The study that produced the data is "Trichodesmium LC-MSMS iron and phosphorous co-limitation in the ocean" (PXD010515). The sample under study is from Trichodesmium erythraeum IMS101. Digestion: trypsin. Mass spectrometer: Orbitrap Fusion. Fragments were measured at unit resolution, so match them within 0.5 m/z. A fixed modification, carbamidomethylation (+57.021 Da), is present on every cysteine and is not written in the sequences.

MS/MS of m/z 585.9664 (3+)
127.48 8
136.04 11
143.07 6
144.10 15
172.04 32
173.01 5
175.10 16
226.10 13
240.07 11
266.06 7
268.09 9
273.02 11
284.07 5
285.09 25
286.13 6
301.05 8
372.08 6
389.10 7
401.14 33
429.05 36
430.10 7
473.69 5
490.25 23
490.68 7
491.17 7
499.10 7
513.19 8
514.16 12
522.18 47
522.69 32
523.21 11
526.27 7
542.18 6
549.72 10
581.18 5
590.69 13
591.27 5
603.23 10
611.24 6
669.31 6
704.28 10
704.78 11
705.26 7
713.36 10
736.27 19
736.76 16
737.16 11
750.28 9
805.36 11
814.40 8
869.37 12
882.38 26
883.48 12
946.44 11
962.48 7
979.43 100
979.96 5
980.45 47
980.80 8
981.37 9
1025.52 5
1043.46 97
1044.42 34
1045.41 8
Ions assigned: 136.04 Y immonium; 144.10 a2; 172.04 b2; 175.10 y1; 268.09 b3-NH3; 273.02 y2-NH3; 285.09 b3; 372.08 y3-NH3; 389.10 y3; 473.69 y8^2; 513.19 y9-H2O^2; 522.18 y9^2; 590.69 y10^2; 603.23 y5; 713.36 b7; 736.27 y13^2; 750.28 y6; 946.44 y8; 1025.52 y9-H2O; 1043.46 y9; 1044.42 y9 iso1
Ranked matches:
- NGIGAYHPPVM(+15.99)TIVDR	firm, 99%
Modifications: oxidation on M11
Molecular formula: C77H122N22O23S
Monoisotopic mass: 1754.8774 Da
Error: -0.0 ppm
Share of listed intensity explained: 40%
Bond coverage: 9 of 15
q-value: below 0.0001
Observed mass: 1754.877 Da
Order not fixed by the main ion series: N1-G2, G4-Y6, P9-V10, T12-I13, V14-D15